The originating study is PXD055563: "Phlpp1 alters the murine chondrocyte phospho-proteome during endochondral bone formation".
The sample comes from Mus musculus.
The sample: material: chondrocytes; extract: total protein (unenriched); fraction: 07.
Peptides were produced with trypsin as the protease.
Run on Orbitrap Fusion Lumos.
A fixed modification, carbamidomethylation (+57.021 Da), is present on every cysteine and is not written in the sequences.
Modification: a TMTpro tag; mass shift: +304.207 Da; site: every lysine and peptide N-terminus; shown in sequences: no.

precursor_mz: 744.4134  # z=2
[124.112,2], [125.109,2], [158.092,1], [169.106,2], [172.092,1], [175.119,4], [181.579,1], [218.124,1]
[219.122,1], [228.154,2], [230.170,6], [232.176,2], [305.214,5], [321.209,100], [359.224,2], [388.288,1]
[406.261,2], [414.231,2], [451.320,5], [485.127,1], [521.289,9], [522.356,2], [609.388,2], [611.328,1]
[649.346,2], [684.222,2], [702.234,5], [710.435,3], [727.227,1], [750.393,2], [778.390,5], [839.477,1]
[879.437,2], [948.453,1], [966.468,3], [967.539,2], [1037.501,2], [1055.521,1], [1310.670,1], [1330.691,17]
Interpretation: TDQETSAK
Reliability: 0.99
Mods: only the fixed ones
Calculated monoisotopic mass: 1486.8124 Da
Precursor mass error: -0.1 ppm
Cleavages seen: 7 of 7
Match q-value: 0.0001
Protein match: Splicing regulator SDE2 (Sde2, Q8K1J5)
Observed mass: 1486.812 Da
Residues the ladder does not order: none
Peak labels: tag ion 305.214 | b1 406.261 | y1 451.320 | b2 521.289 | y2 522.356 | y3 609.388 | b3 649.346 | y4 710.435 | a4 750.393 | b4 778.390 | y5 839.477 | b5 879.437 | b6-H2O 948.453 | b6 966.468 | y6 967.539 | b7 1037.501